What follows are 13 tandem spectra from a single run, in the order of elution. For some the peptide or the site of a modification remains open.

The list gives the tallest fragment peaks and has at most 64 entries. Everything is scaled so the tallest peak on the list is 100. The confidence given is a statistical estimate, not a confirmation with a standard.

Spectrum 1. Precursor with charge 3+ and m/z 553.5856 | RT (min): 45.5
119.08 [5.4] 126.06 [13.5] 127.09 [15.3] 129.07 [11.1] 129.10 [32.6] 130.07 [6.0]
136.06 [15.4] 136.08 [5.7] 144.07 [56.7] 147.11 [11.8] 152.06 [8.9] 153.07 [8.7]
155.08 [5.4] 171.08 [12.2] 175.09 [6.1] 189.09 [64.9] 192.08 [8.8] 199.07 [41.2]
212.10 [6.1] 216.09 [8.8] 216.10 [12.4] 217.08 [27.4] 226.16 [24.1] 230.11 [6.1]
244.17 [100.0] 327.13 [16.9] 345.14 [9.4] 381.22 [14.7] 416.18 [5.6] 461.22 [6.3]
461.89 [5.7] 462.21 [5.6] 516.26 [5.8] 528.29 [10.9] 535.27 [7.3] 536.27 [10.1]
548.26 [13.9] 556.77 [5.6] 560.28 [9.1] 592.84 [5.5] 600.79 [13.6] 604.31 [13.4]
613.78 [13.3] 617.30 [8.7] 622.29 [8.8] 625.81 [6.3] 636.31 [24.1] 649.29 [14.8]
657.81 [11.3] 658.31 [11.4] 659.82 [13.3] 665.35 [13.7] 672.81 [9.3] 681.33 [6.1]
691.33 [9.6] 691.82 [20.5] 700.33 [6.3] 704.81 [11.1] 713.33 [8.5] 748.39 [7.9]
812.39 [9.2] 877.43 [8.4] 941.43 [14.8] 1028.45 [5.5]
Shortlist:
- DTQAMK[Carbamyl]EM[Oxidation]HFHPK (0.85)
- none of these (0.15)
Elemental formula: C70H107N21O22S2 | Precursor mass error: +0.5 ppm | Species: Homo sapiens
Peak assignments: [(244.17, "y2"), (189.09, "a2"), (199.07, "b2-H2O"), (129.10, "y1-H2O"), (217.08, "b2"), (226.16, "y2-H2O"), (327.13, "b3-H2O"), (649.29, "y10-NH3^2"), (941.43, "y7"), (381.22, "y3"), (548.26, "y8-NH3^2"), (665.35, "y5"), (613.78, "y9-NH3^2"), (147.11, "y1"), (658.31, "y10^2 M+1"), (657.81, "y10^2"), (528.29, "y4"), (345.14, "b3"), (812.39, "y6"), (622.29, "y9^2"), (713.33, "y11-NH3^2"), (877.43, "y7-CH4SO"), (748.39, "y6-CH4SO"), (625.81, "y10-CH4SO^2"), (230.11, "internal TQ"), (212.10, "internal TQ-H2O"), (462.21, "y7-H2O^2"), (556.77, "y8^2"), (416.18, "b4")]

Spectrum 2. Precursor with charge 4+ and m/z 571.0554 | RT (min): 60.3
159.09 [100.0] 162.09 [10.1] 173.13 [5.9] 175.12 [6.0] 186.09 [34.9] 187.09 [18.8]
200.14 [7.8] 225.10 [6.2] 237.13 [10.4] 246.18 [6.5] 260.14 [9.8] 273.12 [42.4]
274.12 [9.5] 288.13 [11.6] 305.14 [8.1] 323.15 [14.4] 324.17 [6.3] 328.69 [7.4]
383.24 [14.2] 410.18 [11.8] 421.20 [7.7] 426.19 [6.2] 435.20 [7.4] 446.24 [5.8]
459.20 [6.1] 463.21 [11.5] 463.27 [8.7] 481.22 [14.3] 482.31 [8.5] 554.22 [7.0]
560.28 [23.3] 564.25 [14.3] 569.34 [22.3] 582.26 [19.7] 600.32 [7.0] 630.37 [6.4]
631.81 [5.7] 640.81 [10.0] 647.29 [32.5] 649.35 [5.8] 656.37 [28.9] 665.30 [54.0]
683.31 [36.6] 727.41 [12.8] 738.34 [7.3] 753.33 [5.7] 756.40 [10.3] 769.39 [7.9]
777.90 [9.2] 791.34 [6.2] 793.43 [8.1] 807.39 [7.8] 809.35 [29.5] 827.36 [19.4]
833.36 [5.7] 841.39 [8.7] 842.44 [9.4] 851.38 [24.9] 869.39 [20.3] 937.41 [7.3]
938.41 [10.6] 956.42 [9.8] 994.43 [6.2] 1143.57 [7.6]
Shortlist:
- KM[Oxidation]GIK[Carbamyl]TVAIHSDVDASSVHVK (0.60)
- K[Carbamyl]M[Oxidation]GIKTVAIHSDVDASSVHVK (0.15)
- none of these (0.25)
Peak assignments under the best match: [(656.37, "y6"), (569.34, "y5"), (383.24, "y3"), (727.41, "y7"), (640.81, "y12^2"), (842.44, "y8"), (777.90, "b14^2"), (482.31, "y4"), (769.39, "b14-NH3^2"), (1143.57, "y11"), (328.69, "y6^2"), (600.32, "b5-NH3"), (246.18, "y2"), (446.24, "b4"), (631.81, "y12-H2O^2")]

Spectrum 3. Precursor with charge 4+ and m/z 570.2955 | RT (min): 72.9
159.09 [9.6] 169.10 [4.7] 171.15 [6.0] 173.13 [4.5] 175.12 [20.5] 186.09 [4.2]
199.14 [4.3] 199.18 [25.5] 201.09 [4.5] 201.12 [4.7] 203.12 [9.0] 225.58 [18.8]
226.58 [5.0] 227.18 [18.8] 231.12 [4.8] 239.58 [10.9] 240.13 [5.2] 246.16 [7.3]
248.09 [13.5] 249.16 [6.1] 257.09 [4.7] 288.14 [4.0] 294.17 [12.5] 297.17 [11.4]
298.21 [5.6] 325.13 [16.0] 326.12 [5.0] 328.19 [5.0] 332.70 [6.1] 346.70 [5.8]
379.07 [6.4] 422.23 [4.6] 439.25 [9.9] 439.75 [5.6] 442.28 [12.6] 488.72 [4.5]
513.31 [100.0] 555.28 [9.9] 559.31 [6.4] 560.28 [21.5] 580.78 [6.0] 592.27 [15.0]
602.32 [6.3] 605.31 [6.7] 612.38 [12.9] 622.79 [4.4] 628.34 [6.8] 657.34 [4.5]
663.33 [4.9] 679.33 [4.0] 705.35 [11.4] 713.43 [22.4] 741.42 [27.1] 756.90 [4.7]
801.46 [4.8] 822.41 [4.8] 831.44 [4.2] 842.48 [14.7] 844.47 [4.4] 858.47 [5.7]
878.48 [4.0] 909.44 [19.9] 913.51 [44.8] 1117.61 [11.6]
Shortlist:
- LYKEELEQTYHAK[Carbamyl]LENAR (0.25)
- LYK[Carbamyl]EELEQTYHAKLENAR (0.10)
- none of these (0.65)
Peak assignments under the best match: [(175.12, "y1"), (246.16, "y2"), (602.32, "y5"), (249.16, "a2"), (663.33, "b5"), (844.47, "y7")]

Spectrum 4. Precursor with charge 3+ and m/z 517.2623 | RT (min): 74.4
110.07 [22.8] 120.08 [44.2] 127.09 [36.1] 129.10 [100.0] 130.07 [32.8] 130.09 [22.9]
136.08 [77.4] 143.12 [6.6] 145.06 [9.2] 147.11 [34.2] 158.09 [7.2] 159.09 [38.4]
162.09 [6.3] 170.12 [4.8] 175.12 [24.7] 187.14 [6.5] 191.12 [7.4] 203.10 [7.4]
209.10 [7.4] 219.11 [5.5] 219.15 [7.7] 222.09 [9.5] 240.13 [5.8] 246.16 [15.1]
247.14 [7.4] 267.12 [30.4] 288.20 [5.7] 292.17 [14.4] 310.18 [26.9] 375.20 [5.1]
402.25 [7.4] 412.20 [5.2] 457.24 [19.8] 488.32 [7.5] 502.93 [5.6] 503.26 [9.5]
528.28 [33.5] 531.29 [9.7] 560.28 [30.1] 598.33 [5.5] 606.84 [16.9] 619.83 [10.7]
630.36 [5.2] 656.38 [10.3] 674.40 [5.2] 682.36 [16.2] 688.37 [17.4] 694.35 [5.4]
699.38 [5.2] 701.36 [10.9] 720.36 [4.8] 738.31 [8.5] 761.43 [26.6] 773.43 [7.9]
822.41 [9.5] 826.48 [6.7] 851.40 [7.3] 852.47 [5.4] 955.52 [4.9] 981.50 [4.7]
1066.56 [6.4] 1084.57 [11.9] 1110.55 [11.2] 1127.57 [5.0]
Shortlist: not identified

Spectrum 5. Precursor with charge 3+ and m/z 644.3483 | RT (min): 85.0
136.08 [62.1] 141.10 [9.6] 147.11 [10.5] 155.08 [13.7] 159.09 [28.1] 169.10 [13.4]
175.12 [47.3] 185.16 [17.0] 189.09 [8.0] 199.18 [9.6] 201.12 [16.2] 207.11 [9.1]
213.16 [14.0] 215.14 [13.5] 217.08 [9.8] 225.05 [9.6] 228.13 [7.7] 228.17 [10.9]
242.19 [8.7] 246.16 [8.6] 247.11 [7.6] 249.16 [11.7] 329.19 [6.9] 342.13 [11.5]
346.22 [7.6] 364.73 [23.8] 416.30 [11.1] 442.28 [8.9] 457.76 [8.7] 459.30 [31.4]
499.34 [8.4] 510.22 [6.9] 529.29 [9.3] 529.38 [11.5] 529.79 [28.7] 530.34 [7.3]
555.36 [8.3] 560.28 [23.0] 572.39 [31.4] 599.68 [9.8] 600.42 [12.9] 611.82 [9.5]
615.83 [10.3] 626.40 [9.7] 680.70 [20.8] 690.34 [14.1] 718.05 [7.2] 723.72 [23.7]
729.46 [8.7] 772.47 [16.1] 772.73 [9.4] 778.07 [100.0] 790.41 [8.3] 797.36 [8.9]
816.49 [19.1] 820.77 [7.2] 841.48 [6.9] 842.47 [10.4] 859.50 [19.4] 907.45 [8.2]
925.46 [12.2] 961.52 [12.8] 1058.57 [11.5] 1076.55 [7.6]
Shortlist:
- VKPAPDETSFSEALLK[Carbamyl]R (0.90)
Elemental formula: C85H139N23O28 | Precursor mass error: +3.7 ppm | Species: Homo sapiens
Peak assignments: [(175.12, "y1"), (459.30, "y3"), (572.39, "y4"), (859.50, "y7"), (772.47, "y6"), (925.46, "b9"), (342.13, "internal PDE"), (228.17, "b2"), (842.47, "y7-NH3"), (626.40, "y5-NH3"), (442.28, "y3-NH3"), (555.36, "y4-NH3"), (907.45, "b9-H2O"), (346.22, "y2"), (329.19, "y2-NH3"), (841.48, "y7-H2O"), (510.22, "internal PAPDE")]

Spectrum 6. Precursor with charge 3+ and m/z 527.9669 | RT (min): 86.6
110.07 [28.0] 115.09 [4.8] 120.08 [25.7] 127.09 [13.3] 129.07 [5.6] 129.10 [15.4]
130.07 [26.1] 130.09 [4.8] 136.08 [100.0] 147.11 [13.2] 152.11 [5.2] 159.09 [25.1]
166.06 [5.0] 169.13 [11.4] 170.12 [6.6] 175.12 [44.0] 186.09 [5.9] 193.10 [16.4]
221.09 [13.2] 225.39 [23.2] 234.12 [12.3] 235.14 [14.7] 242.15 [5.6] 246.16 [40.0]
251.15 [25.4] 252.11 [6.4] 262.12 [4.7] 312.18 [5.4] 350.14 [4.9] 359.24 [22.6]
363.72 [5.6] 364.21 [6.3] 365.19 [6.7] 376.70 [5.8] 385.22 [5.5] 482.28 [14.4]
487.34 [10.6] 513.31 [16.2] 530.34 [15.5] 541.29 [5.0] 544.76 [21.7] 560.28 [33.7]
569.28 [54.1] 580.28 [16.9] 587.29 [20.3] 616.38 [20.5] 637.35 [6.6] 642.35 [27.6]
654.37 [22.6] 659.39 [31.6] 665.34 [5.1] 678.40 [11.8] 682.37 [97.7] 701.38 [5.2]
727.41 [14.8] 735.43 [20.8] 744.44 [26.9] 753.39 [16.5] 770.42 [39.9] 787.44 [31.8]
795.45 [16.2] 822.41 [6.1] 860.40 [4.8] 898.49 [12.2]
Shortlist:
- IHNFGLIQEK[Carbamyl]LAR (0.90)
Elemental formula: C71H116N22O19 | Precursor mass error: +0.1 ppm | Species: Homo sapiens
Peak assignments: [(682.37, "b6"), (569.28, "b5"), (175.12, "y1"), (246.16, "y2"), (770.42, "y6-NH3"), (787.44, "y6"), (659.39, "y5"), (110.07, "Imm-H"), (642.35, "y5-NH3"), (120.08, "Imm-F"), (251.15, "b2"), (359.24, "y3"), (654.37, "a6"), (795.45, "b7"), (513.31, "y4-NH3"), (530.34, "y4"), (234.12, "internal NF-CO"), (365.19, "b3"), (252.11, "internal HN"), (242.15, "internal IQ"), (385.22, "y6-H2O^2"), (665.34, "b6-NH3"), (541.29, "a5"), (262.12, "internal NF")]

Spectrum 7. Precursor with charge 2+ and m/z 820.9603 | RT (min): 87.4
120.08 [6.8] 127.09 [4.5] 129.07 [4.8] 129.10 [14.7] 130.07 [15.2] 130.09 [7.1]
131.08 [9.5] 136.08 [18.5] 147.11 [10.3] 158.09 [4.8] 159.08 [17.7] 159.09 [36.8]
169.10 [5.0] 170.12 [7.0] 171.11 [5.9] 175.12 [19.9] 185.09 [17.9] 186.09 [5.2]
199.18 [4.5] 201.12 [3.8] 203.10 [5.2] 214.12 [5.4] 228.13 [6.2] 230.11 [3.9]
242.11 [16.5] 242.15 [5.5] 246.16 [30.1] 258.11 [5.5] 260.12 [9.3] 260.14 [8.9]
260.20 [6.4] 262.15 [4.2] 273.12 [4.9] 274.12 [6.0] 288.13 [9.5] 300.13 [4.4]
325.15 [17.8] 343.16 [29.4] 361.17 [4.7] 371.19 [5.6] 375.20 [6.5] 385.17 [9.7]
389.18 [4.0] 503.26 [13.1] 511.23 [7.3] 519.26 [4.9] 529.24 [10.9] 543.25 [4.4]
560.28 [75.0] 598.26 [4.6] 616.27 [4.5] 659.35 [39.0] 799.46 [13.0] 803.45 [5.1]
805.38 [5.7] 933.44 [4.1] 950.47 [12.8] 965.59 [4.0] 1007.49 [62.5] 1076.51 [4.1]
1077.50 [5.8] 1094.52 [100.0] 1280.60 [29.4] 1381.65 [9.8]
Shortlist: unknown

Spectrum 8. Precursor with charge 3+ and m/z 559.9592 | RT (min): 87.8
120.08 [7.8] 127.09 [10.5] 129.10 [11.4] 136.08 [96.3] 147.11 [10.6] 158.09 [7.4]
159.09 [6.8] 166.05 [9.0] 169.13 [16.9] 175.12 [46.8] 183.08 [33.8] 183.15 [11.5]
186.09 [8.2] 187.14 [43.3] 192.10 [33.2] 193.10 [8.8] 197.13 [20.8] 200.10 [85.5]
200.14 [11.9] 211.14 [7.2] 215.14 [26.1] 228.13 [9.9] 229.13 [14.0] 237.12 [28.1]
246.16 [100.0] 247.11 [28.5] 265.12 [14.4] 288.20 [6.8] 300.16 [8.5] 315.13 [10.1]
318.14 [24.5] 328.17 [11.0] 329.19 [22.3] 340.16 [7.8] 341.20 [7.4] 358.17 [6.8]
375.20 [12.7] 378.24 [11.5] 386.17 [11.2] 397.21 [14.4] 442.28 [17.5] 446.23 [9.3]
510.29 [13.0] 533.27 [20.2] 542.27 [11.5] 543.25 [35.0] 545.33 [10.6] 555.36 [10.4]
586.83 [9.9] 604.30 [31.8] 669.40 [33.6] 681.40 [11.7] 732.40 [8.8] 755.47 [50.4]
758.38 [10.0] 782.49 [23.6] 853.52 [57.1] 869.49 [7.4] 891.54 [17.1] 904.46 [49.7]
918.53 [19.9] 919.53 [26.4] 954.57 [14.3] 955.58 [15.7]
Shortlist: no reliable match

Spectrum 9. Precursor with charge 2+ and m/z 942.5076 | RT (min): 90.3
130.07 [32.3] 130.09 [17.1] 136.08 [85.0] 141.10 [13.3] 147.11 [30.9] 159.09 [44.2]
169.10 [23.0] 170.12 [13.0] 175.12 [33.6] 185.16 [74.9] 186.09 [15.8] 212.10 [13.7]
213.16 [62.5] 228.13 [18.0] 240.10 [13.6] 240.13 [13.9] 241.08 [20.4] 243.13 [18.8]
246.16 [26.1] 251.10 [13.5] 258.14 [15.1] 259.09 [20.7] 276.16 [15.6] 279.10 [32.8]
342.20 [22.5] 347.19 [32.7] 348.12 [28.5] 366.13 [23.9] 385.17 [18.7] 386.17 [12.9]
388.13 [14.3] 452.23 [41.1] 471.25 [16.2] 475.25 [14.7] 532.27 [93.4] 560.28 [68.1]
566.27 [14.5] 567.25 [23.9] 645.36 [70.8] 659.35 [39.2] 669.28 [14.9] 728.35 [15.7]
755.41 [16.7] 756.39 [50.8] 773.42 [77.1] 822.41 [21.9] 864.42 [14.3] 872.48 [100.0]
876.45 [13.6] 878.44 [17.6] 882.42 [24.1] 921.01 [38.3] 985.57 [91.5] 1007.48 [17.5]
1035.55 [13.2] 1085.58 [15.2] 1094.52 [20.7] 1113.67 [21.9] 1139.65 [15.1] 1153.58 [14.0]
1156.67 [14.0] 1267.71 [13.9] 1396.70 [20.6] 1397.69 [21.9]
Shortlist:
- VLEEEQK[Carbamyl]LVQLGQAEK (0.90)
Elemental formula: C81H138N22O29 | Precursor mass error: +0.3 ppm | Species: Homo sapiens
Peak assignments: [(872.48, "y8"), (532.27, "y5"), (985.57, "y9"), (773.42, "y7"), (185.16, "a2"), (645.36, "y6"), (213.16, "b2"), (756.39, "y7-NH3"), (347.19, "y3"), (147.11, "y1"), (882.42, "b7-NH3"), (342.20, "b3"), (259.09, "internal EE"), (241.08, "internal EE-H2O"), (243.13, "internal LE"), (228.13, "internal VQ"), (130.09, "y1-NH3"), (755.41, "y7-H2O"), (471.25, "b4"), (186.09, "internal GQ"), (728.35, "b6"), (276.16, "y2"), (1139.65, "y10-NH3"), (258.14, "y2-H2O"), (475.25, "y4"), (388.13, "internal EEE"), (1156.67, "y10"), (1267.71, "y11-NH3"), (386.17, "internal GQAE")]

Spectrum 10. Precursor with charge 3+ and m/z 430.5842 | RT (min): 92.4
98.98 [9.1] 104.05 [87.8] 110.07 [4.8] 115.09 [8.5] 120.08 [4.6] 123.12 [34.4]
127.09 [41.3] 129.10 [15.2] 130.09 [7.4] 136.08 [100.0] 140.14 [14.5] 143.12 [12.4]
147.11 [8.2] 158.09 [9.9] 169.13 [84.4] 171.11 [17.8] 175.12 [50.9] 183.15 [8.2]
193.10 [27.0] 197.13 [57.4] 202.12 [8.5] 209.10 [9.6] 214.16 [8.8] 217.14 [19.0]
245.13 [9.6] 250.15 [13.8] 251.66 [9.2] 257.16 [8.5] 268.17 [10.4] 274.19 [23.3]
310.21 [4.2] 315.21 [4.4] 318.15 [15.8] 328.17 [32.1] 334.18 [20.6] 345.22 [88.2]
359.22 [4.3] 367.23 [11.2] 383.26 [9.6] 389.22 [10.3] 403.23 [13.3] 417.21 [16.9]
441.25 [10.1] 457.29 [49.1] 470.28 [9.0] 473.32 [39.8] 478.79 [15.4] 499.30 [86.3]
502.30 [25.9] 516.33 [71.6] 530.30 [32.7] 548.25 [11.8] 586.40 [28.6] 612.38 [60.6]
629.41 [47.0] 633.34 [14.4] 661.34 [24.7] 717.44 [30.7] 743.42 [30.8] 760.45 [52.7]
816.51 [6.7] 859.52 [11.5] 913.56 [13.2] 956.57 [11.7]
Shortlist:
- IGYPVMIK[Carbamyl]AVR (0.90)
Elemental formula: C59H100N16O14S | Precursor mass error: -1.4 ppm | Species: Homo sapiens
Peak assignments: [(136.08, "Imm-Y"), (345.22, "y3"), (104.05, "Imm-M"), (499.30, "y4-NH3"), (169.13, "internal PV-CO"), (516.33, "y4"), (612.38, "y5-NH3"), (197.13, "internal PV"), (760.45, "y6"), (175.12, "y1"), (629.41, "y5"), (530.30, "b5"), (328.17, "internal PVM"), (743.42, "y6-NH3"), (502.30, "a5"), (661.34, "b6"), (274.19, "y2"), (334.18, "b3"), (217.14, "internal MI-CO"), (171.11, "b2"), (417.21, "internal GYPV"), (318.15, "internal GYP"), (478.79, "y8^2"), (633.34, "a6"), (250.15, "y4-NH3^2"), (143.12, "a2"), (956.57, "y8"), (859.52, "y7"), (441.25, "internal PVMI"), (158.09, "y1-NH3"), (245.13, "internal MI"), (470.28, "y8-NH3^2"), (257.16, "y2-NH3"), (315.21, "y5^2")]

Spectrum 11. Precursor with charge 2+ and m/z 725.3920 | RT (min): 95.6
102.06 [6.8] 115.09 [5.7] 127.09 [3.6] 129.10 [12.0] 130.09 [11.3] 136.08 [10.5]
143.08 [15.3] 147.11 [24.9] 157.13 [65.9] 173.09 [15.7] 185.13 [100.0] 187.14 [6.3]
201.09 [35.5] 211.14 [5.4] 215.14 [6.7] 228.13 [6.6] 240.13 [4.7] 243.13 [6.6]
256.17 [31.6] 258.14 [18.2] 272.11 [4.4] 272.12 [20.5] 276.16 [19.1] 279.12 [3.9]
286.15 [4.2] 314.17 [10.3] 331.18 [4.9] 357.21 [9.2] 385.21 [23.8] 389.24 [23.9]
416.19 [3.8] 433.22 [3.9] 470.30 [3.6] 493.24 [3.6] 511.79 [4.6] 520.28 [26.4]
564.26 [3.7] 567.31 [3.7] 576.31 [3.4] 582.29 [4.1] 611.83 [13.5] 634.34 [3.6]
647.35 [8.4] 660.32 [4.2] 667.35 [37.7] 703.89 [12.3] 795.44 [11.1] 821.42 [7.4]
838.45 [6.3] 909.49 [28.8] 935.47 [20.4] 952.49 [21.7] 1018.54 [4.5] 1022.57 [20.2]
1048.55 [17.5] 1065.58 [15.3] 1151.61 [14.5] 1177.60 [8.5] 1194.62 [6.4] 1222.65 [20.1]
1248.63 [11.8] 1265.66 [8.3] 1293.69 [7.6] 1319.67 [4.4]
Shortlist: none found

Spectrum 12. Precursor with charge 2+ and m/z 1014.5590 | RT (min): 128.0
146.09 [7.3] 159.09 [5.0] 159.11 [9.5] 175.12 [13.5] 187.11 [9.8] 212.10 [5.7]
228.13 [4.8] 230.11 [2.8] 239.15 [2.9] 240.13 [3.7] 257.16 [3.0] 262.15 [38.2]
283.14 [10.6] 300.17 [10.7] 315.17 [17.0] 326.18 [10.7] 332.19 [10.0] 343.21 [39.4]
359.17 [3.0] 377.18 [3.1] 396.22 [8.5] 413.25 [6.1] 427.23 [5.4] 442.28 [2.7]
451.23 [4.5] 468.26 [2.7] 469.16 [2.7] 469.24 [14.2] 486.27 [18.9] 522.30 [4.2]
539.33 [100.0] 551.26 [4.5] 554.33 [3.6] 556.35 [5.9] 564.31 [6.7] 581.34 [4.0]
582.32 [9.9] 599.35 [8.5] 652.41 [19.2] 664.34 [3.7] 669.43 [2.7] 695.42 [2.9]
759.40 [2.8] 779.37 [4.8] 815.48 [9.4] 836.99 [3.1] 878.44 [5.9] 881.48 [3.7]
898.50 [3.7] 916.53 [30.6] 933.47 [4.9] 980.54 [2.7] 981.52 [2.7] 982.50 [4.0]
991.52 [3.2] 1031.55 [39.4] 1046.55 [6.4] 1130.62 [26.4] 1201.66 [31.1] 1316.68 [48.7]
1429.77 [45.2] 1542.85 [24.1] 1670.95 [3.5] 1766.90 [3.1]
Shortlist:
- SVQK[Carbamyl]LLDAVDTYIPVPAR (0.90)
Elemental formula: C91H150N24O28 | Precursor mass error: -0.8 ppm | Species: Homo sapiens
Peak assignments: [(539.33, "y5"), (1316.68, "y12"), (1429.77, "y13"), (343.21, "y3"), (1031.55, "y9"), (1201.66, "y11"), (916.53, "y8"), (1130.62, "y10"), (1542.85, "y14"), (652.41, "y6"), (486.27, "b4"), (315.17, "b3"), (469.24, "b4-NH3"), (175.12, "y1"), (300.17, "internal QK[Carbamyl]"), (326.18, "y3-NH3"), (582.32, "b5-NH3"), (187.11, "b2"), (159.11, "a2"), (815.48, "y7"), (599.35, "b5"), (413.25, "internal QK[Carbamyl]L"), (228.13, "internal VQ"), (522.30, "y5-NH3"), (581.34, "b5-H2O"), (898.50, "b8"), (881.48, "b8-NH3"), (980.54, "b9-NH3"), (442.28, "y4"), (468.26, "b4-H2O")]

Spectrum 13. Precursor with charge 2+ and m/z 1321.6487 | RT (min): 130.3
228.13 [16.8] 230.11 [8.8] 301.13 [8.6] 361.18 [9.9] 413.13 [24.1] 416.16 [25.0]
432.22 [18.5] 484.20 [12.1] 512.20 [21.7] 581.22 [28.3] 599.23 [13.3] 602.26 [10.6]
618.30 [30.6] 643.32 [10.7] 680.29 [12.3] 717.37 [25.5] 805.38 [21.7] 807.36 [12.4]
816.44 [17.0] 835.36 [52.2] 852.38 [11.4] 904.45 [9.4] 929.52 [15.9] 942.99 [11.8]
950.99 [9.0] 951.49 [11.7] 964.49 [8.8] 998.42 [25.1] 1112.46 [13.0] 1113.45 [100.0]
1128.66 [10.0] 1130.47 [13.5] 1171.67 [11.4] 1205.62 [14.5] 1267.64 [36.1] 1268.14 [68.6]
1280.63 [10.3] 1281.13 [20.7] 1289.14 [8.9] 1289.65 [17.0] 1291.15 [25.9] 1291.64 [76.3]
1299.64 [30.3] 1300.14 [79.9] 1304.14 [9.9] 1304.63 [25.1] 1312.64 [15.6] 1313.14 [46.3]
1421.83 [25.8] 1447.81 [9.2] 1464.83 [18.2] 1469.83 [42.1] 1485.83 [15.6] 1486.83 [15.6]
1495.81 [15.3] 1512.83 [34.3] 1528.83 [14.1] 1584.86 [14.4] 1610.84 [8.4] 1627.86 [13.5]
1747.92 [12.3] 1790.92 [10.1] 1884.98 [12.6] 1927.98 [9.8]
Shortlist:
- QGDEVSVHYDPMIAK[Carbamyl]LVVWAADR (0.80)
- none of these (0.20)
Peak assignments: [(1113.45, "b10-NH3"), (835.36, "b8-NH3"), (1313.14, "p-NH3^2"), (1512.83, "y13"), (618.30, "y5"), (717.37, "y6"), (998.42, "b9-NH3"), (416.16, "internal HYD"), (413.13, "b4-NH3"), (512.20, "b5-NH3"), (432.22, "y4"), (816.44, "y7"), (929.52, "y8"), (1312.64, "p-H2O^2"), (1495.81, "y13-NH3"), (1627.86, "y14"), (1130.47, "b10"), (599.23, "b6-NH3"), (1112.46, "b10-H2O"), (852.38, "b8"), (1171.67, "y10"), (1790.92, "y15"), (361.18, "y3"), (1927.98, "y16"), (964.49, "y16^2"), (301.13, "internal HY"), (1610.84, "y14-NH3")]

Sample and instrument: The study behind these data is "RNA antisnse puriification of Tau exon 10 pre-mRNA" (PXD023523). This one is from Homo sapiens. The digest was prepared with trypsin. Fragmentation was carried out by HCD, with Q Exactive HF as the instrument.